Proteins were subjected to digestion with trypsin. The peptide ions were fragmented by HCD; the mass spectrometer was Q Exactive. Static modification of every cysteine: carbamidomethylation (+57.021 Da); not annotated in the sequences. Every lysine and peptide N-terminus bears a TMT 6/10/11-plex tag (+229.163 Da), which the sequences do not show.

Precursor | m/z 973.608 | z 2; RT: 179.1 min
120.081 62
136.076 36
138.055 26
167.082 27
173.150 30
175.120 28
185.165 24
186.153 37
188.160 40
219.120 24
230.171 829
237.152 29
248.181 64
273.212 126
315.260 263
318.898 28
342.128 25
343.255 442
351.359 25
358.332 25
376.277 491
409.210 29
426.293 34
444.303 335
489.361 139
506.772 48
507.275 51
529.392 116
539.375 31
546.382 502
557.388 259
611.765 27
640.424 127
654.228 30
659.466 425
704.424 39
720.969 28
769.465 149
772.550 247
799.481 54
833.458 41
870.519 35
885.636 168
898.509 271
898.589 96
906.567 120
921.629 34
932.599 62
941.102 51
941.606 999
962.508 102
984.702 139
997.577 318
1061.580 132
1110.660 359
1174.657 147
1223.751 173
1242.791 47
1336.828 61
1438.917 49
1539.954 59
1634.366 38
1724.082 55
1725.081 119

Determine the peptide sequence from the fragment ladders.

At charge 2+, a precursor m/z of 973.608 gives a neutral mass of 1945.201 Da.

y-ion ladder, read starting at the C-terminus, from H2O plus a proton (19.018):
y1 376.277: +357.259 = K(+229.16)
y2 489.361: +113.084 = L/I
y3 546.382: +57.021 = G
y4 659.466: +113.084 = L/I
y5 772.550: +113.084 = L/I
y6 885.636: +113.086 = L/I
y7 984.702: +99.066 = V
y9 1242.791: +258.089 = a mass that would fit E + E
Remaining mass between the last y ion and MH+: 703.42 = residues left unassigned

Starting from a proton (1.007), the b series reads from the N-terminus:
b1 343.255: +342.248 = L/I with the terminal +229.16
b2 444.303: +101.048 = T
b3 557.388: +113.085 = L/I
b4 704.424: +147.036 = M(+15.99)
b5 833.458: +129.034 = E
b6 962.508: +129.050 = E
b7 1061.580: +99.072 = V
b8 1174.657: +113.077 = L/I

Matched to LTLM[+15.9949]EEVLLLGLK, 1945.194 Da calc. The ladders do not distinguish L from I.

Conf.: 99%
Peaks accounted for:
m/z 230.171: intact tag
m/z 315.260: a1
m/z 343.255: b1
m/z 376.277: y1
m/z 426.293: b2-H2O
m/z 444.303: b2
m/z 489.361: y2
m/z 529.392: a3
m/z 539.375: b3-H2O
m/z 546.382: y3
m/z 557.388: b3
m/z 640.424: b4-CH4SO
m/z 659.466: y4
m/z 704.424: b4
m/z 769.465: b5-CH4SO
m/z 772.550: y5
m/z 833.458: b5
m/z 885.636: y6
m/z 898.509: b6-CH4SO
m/z 941.606: parent-CH4SO^2
m/z 962.508: b6
m/z 984.702: y7
m/z 997.577: b7-CH4SO
m/z 1061.580: b7
m/z 1110.660: b8-CH4SO
m/z 1174.657: b8
m/z 1223.751: b9-CH4SO
m/z 1242.791: y9
m/z 1336.828: b10-CH4SO
m/z 1438.917: y11-CH4SO
m/z 1539.954: y12-CH4SO